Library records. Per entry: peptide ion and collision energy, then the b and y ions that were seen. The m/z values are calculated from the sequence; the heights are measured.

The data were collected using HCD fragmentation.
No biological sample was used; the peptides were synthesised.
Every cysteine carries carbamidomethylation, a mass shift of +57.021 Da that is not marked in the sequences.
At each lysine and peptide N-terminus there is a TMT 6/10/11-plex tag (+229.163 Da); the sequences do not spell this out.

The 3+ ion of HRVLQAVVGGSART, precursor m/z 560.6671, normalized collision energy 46
120.0655 = 12 [y(1)]
184.1182 = 4 [b(1) 2+]
262.1688 = 48 [b(2) 2+]
276.1666 = 7 [y(2)]
311.7030 = 9 [b(3) 2+]
347.2037 = 9 [y(3)]
367.2291 = 19 [b(1)]
368.2450 = 36 [b(4) 2+]
432.2743 = 100 [b(5) 2+]
467.7928 = 91 [b(6) 2+]
491.2572 = 14 [y(5)]
517.3270 = 78 [b(7) 2+]
523.3303 = 10 [b(2)]
548.2787 = 85 [y(6)]
566.8613 = 21 [b(8) 2+]
595.3720 = 24 [b(9) 2+]
622.3986 = 9 [b(3)]
623.8827 = 30 [b(10) 2+]
647.3471 = 75 [y(7)]
667.3987 = 15 [b(11) 2+]
702.9173 = 7 [b(12) 2+]
735.4827 = 13 [b(4)]
746.4155 = 26 [y(8)]
817.4526 = 25 [y(9)]
863.5413 = 16 [b(5)]
934.5784 = 17 [b(6)]
945.5112 = 12 [y(10)]
1033.6469 = 9 [b(7)]
1058.5953 = 12 [y(11)]
1157.6637 = 10 [y(12)]

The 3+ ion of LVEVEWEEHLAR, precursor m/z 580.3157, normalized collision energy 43
175.1190 = 25 [y(1)]
246.1561 = 16 [y(2)]
248.6532 = 11 [y(4) 2+]
343.2543 = 38 [b(1)]
359.2401 = 21 [y(3)]
442.3227 = 39 [b(2)]
496.2990 = 26 [y(4)]
571.3653 = 100 [b(3)]
625.3416 = 20 [y(5)]
670.4337 = 28 [b(4)]
754.3842 = 18 [y(6)]
799.4763 = 27 [b(5)]
940.4636 = 10 [y(7)]
985.5556 = 2 [b(6)]
1069.5061 = 3 [y(8)]
1114.5981 = 1 [b(7)]

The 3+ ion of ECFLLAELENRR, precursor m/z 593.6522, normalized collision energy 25
223.1351 = 100 [y(3) 2+]
344.1985 = 67 [y(5) 2+]
779.3959 = 33 [b(4)]
802.9188 = 33 [b(11) 2+]

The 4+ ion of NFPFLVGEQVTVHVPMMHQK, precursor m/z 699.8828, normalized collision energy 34
321.2003 = 11 [y(3) 2+]
344.2131 = 6 [b(1)]
376.2757 = 20 [y(1)]
386.7205 = 3 [y(4) 2+]
412.8896 = 9 [y(8) 3+]
479.5950 = 7 [y(10) 3+]
491.2816 = 47 [b(2)]
500.7671 = 47 [y(6) 2+]
504.3343 = 30 [y(2)]
512.6178 = 9 [y(11) 3+]
550.3013 = 21 [y(7) 2+]
555.3040 = 3 [y(12) 3+]
617.3253 = 14 [y(14) 3+]
618.8308 = 24 [y(8) 2+]
641.3932 = 19 [y(3)]
650.3481 = 10 [y(15) 3+]
668.3650 = 18 [y(9) 2+]
688.0428 = 4 [y(16) 3+]
718.8889 = 46 [y(10) 2+]
735.4027 = 94 [b(4)]
768.4230 = 21 [y(11) 2+]
769.4166 = 7 [y(18) 3+]
772.4337 = 6 [y(4)]
832.4523 = 13 [y(12) 2+]
848.4868 = 100 [b(5)]
896.9736 = 6 [y(13) 2+]
898.9985 = 6 [b(14) 2+]
925.4844 = 36 [y(14) 2+]
947.5552 = 36 [b(6)]
975.0186 = 15 [y(15) 2+]
1000.5270 = 98 [y(6)]
1004.5767 = 17 [b(7)]
1013.0451 = 4 [b(16) 2+]
1078.5653 = 5 [b(17) 2+]
1099.5953 = 14 [y(7)]
1133.6193 = 15 [b(8)]
1236.6543 = 8 [y(8)]
1261.6779 = 6 [b(9)]

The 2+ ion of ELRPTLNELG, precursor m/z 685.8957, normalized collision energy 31
189.1234 = 6 [y(2)]
359.2128 = 10 [b(1)]
413.7528 = 2 [b(5) 2+]
470.2949 = 3 [b(6) 2+]
472.2969 = 3 [b(2)]
527.3163 = 13 [b(7) 2+]
591.8376 = 100 [b(8) 2+]
628.3979 = 7 [b(3)]
648.3797 = 59 [b(9) 2+]
743.3934 = 4 [y(7)]
899.4945 = 1 [y(8)]
939.5825 = 2 [b(6)]
1012.5786 = 10 [y(9)]
1053.6254 = 3 [b(7)]
1182.6680 = 6 [b(8)]

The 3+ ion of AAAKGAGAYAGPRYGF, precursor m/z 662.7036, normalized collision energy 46
166.0863 = 28 [y(1)]
223.1077 = 18 [y(2)]
301.2073 = 100 [b(1)]
320.1661 = 2 [y(5) 2+]
372.2444 = 78 [b(2)]
386.1711 = 4 [y(3)]
400.7733 = 11 [b(4) 2+]
429.2841 = 14 [b(5) 2+]
443.2816 = 38 [b(3)]
464.8026 = 14 [b(6) 2+]
493.3134 = 60 [b(7) 2+]
528.8319 = 71 [b(8) 2+]
542.2722 = 3 [y(4)]
610.3636 = 37 [b(9) 2+]
639.3250 = 9 [y(5)]
645.8821 = 13 [b(10) 2+]
674.3929 = 12 [b(11) 2+]
696.3464 = 16 [y(6)]
722.9193 = 2 [b(12) 2+]
767.3835 = 12 [y(7)]
807.9331 = 1 [y(14) 2+]
843.4517 = 4 [y(15) 2+]
857.5609 = 1 [b(5)]
928.5980 = 1 [b(6)]
930.4468 = 7 [y(8)]
985.6195 = 3 [b(7)]
1001.4839 = 4 [y(9)]
1056.6566 = 2 [b(8)]
1058.5054 = 9 [y(10)]
1129.5425 = 5 [y(11)]
1186.5640 = 17 [y(12)]
1219.7200 = 1 [b(9)]

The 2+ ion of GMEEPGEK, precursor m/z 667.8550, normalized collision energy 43
287.1917 = 30 [b(1)]
330.1999 = 1 [y(4) 2+]
376.2757 = 40 [y(1)]
418.2321 = 26 [b(2)]
505.3183 = 6 [y(2)]
547.2748 = 59 [b(3)]
562.3398 = 11 [y(3)]
659.3926 = 100 [y(4)]
676.3173 = 65 [b(4)]
773.3701 = 4 [b(5)]
788.4351 = 10 [y(5)]
830.3915 = 6 [b(6)]
917.4777 = 4 [y(6)]
959.4341 = 9 [b(7)]
1048.5182 = 2 [y(7)]

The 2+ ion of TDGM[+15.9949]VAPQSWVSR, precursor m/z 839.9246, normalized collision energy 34
175.1190 = 36 [y(1)]
262.1510 = 13 [y(2)]
331.2179 = 27 [b(1)]
361.2194 = 7 [y(3)]
446.2448 = 100 [b(2)]
503.2663 = 16 [b(3)]
547.2987 = 11 [y(4)]
617.3058 = 6 [y(11) 2+]
634.3307 = 8 [y(5)]
650.3017 = 13 [b(4)]
749.3701 = 13 [b(5)]
762.3893 = 3 [y(6)]
820.4072 = 35 [b(6)]
859.4421 = 44 [y(7)]
930.4792 = 25 [y(8)]
1029.5476 = 17 [y(9)]
1045.5186 = 2 [b(8)]
1132.5505 = 3 [b(9)]
1233.6045 = 6 [y(11)]

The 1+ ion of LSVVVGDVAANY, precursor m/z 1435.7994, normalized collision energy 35
296.1241 = 1 [y(2)]
343.2543 = 64 [b(1)]
430.2863 = 87 [b(2)]
529.3547 = 100 [b(3)]
628.4232 = 80 [b(4)]
727.4915 = 22 [b(5)]
784.5130 = 6 [b(6)]
899.5400 = 33 [b(7)]
998.6083 = 5 [b(8)]
1069.6455 = 3 [b(9)]
1140.6826 = 1 [b(10)]